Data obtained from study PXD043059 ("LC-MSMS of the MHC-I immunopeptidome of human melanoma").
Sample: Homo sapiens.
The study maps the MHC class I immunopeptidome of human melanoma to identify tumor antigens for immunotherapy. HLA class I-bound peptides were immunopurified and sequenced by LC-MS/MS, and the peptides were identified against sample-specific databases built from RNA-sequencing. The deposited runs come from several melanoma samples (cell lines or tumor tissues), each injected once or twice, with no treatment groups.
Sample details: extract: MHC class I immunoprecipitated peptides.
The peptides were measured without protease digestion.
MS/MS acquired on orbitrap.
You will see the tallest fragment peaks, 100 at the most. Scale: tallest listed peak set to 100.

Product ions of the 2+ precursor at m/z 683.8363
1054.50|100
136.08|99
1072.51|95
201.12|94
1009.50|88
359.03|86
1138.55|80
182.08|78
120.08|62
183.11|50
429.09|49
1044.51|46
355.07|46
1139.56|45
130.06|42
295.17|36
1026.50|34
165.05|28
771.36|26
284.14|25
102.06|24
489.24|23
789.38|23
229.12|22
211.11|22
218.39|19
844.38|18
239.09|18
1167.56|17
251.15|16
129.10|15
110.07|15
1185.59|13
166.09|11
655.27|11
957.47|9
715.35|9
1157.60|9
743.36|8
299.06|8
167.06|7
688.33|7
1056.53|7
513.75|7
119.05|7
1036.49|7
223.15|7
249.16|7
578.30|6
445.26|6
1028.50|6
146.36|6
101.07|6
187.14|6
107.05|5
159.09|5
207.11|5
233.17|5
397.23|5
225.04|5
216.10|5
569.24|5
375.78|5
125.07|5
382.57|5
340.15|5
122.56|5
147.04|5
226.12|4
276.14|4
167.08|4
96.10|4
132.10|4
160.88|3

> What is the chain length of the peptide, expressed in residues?
Residues: 11.

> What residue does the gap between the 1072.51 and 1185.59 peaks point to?
The interval measures 113.08 and matches leucine or isoleucine (L/I), residue mass 113.08.

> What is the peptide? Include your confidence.
EVESSRTPWLY
Confidence: 99%

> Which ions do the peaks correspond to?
[(102.06, "a1"), (136.08, "immonium Y"), (159.09, "immonium W"), (182.08, "y1"), (201.12, "a2"), (211.11, "b2-H2O"), (229.12, "b2"), (284.14, "PW internal"), (295.17, "y2"), (340.15, "b3-H2O"), (397.23, "PWL internal"), (578.30, "y4"), (688.33, "b6"), (771.36, "b7-H2O"), (789.38, "b7"), (1009.50, "y8"), (1044.51, "a9"), (1054.50, "b9-H2O"), (1072.51, "b9"), (1138.55, "y9"), (1157.60, "a10"), (1167.56, "b10-H2O"), (1185.59, "b10")]